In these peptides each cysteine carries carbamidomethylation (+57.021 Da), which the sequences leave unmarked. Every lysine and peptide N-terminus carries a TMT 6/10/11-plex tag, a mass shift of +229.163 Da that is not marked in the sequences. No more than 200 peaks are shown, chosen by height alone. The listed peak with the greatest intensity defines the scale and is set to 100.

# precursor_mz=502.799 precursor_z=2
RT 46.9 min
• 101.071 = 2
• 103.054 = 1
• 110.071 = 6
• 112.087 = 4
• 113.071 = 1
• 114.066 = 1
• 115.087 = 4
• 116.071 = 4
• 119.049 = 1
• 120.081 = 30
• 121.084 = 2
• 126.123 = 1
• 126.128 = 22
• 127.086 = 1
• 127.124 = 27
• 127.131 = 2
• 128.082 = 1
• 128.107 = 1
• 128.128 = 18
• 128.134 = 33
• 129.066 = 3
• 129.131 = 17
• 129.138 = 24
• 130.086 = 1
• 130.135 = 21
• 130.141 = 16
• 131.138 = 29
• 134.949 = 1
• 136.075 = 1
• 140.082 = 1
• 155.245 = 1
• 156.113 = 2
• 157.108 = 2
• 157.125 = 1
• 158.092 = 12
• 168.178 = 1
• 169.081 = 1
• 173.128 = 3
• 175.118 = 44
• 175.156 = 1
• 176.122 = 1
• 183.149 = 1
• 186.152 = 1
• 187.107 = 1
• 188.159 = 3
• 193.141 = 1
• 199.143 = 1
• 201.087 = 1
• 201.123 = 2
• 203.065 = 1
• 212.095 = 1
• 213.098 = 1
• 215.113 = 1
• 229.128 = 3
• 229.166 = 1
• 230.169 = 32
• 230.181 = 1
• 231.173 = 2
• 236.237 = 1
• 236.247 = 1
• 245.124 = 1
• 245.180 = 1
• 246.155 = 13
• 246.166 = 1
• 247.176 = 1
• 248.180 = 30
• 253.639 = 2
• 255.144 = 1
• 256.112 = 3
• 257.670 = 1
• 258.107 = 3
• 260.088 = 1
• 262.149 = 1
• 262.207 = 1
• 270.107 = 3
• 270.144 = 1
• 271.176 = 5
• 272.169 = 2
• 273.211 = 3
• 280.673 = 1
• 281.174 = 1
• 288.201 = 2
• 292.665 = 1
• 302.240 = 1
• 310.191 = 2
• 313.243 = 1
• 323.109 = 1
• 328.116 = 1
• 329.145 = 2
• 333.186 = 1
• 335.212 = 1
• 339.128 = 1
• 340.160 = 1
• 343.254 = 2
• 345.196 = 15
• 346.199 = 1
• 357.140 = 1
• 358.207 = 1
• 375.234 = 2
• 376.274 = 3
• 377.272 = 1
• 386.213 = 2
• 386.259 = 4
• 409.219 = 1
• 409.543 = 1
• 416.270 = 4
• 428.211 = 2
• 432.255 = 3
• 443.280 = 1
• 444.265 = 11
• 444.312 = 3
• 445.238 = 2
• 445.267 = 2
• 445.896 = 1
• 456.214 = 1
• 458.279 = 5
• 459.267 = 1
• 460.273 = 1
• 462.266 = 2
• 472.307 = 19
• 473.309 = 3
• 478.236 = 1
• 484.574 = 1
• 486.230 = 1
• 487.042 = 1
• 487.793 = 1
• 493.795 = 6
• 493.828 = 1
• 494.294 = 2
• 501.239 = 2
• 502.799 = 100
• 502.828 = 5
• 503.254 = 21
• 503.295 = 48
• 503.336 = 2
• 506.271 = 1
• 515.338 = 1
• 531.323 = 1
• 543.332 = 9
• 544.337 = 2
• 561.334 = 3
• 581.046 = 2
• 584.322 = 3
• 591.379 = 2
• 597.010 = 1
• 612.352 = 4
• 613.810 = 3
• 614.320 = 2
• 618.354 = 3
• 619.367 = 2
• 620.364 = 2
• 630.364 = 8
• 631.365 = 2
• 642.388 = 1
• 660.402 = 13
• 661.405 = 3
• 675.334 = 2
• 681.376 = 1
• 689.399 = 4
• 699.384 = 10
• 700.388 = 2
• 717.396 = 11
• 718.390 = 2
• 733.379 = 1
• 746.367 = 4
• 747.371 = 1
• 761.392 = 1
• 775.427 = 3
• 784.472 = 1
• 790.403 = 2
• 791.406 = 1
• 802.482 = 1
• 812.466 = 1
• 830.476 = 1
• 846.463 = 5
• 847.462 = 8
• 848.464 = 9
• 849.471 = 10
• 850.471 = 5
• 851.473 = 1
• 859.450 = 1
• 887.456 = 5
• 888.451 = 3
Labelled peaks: 502.80 is parent++, 175.12 is y1+, 128.13 is reporter ion, 230.17 is whole tag, 131.14 is reporter ion, 127.12 is reporter ion, 129.14 is reporter ion, 126.13 is reporter ion, 130.14 is reporter ion, 128.13 is reporter ion, 129.13 is reporter ion, 130.14 is reporter ion, 345.20 is b1+, 660.40 is y6+, 158.09 is y1-NH3+, 444.27 is b2+, 717.40 is b5+, 699.38 is b5-H2O+, 543.33 is b3+, 630.36 is b4+, 493.80 is parent-H2O++, 271.18 is y2-NH3+, 612.35 is b4-H2O+, 689.40 is a5+, 416.27 is a2+, 112.09 is imm R-NH3, 561.33 is y5+, 661.41 is y6+ iso1, 700.39 is b5-H2O+ iso1, 462.27 is y4+, 157.11 is y1-H2O+, 231.17 is whole tag iso1, 445.27 is b2+ iso1, 127.13 is reporter ion, 375.23 is y3+, 494.29 is parent-H2O++ iso1, 544.34 is b3+ iso1, 631.37 is b4+ iso1, 445.24 is y4-NH3+, 288.20 is y2+, 176.12 is y1+ iso1, 802.48 is a6+, 126.12 is reporter ion, 642.39 is y6-H2O+, 358.21 is y3-NH3+, 812.47 is b6-H2O+, 830.48 is b6+, 346.20 is b1+ iso1, 515.34 is a3+
Proposed peptides:
* DVVSSLR, probability 95%
Molecular formula: C40[13C]4H78N11[15N]O14 | Monoisotopic mass: 1003.5865 Da | Matched intensity: 58% | Backbone bonds with an ion: 6 of 6 | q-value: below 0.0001 | Order taken from the database: none

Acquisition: The analysed material came from Mus musculus. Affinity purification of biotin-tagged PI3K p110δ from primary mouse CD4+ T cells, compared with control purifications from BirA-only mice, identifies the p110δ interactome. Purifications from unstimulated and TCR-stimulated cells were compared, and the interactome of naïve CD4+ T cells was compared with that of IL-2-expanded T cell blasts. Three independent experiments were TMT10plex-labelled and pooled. Sample conditions: material: CD4+ T cell blasts; extract: streptavidin affinity purification; mixed: p110δ-AviTag vs control pull-down, unstimulated vs TCR-stimulated. Proteolysis was carried out with trypsin. Note that the data were acquired on Q Exactive Plus with HCD fragmentation.